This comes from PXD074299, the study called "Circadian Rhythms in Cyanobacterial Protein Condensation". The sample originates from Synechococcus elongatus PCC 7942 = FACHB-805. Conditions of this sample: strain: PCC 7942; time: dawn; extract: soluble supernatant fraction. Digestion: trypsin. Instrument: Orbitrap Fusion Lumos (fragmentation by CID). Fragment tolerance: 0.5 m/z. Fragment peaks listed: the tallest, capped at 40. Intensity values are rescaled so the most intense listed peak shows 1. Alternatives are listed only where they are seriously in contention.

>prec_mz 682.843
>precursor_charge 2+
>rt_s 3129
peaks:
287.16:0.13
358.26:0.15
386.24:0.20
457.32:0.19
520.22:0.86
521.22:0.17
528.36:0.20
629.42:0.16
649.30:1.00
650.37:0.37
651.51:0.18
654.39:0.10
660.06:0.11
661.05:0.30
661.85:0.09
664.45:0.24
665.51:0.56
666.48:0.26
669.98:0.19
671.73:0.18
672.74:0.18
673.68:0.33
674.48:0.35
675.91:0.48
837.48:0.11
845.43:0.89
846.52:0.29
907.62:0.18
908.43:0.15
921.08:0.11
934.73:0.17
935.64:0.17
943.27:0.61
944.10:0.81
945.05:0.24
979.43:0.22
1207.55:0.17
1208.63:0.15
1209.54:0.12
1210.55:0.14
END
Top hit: (tmt)-GVAATTDC(cam)NAR
Probability: 0.99
Modifications: a TMT 6/10/11-plex tag on the N-terminus and carbamidomethylation on C8 | Calculated mass: 1363.6717 Da | Intensity explained: 35% | Cleavages seen: 6 of 10 | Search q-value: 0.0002 | Source protein: Phosphoribosylformylglycinamidine synthase subunit PurL (purL, Q55041)
Assigned peaks: b_7 at 845.43, y_4 at 520.22, parent-H2O²⁺ at 673.68, b_7 13C at 846.52, y_9 at 979.43, b_4 at 528.36, b_2 at 386.24, b_3 at 457.32, y_4 13C at 521.22, b_5 at 629.42, a_2 at 358.26, y_8 at 908.43, b_1 at 287.16, y_7 at 837.48